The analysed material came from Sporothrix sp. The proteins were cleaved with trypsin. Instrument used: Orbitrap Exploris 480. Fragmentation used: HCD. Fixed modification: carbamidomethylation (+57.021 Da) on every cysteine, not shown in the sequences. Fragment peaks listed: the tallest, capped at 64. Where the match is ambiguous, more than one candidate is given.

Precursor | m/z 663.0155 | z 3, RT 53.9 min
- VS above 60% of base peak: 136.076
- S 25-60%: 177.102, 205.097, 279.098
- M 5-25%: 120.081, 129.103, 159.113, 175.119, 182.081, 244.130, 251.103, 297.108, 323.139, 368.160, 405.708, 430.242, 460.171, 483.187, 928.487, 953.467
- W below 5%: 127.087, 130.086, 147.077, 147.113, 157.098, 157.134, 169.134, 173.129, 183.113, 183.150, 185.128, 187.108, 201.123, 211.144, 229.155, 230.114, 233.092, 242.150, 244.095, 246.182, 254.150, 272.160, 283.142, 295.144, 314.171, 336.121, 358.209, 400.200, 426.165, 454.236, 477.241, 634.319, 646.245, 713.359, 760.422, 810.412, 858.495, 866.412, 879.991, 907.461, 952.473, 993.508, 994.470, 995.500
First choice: GAHIVSLSVESPPPADPSAR
Estimated confidence: 0.90
Other candidates: none found
Mods: none | Formula: C86H139N25O29 | Theoretical neutral mass: 1986.0171 Da | Error: +3.8 ppm | Share of listed intensity explained: 7% | Bonds covered: 5 of 19 | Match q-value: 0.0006 | Order not fixed by the main ion series: G1-S11, P14-D16, P17-A19
Annotated peaks: 430.242 (y4); 175.119 (y1); 405.708 (y8²⁺); 810.412 (y8); 454.236 (y9²⁺); 713.359 (y7); 907.461 (y9)